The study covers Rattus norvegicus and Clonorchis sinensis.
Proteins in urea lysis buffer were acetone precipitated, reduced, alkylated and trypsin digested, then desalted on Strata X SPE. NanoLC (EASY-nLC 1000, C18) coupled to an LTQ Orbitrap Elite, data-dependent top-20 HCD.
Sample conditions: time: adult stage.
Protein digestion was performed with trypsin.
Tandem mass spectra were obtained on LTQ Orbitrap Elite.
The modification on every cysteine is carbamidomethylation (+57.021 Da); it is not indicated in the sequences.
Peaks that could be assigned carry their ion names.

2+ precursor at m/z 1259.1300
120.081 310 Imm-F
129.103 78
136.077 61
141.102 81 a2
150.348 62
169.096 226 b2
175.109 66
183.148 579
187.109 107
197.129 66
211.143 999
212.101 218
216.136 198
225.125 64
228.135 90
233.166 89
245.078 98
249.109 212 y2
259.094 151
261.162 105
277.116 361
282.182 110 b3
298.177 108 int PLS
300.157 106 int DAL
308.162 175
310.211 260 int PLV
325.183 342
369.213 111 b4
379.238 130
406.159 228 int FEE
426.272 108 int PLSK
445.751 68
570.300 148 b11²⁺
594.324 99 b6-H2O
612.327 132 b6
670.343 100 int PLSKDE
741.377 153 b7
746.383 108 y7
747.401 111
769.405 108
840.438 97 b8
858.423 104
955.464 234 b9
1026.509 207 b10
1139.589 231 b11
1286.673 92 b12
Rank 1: APLSKDEVDALFEELNPLVSTTE
Est. probability: 99%
Modified residues: none | Calculated mass: 2516.2534 Da | Precursor mass error: -3.2 ppm | Organism: Clonorchis sinensis | Precursor neutral mass: 2516.245 Da | Cleavage: one end was not made by the enzyme | Order taken from the database: A1-P2, K5-D6, E13-N16, P17-T21, T22-E23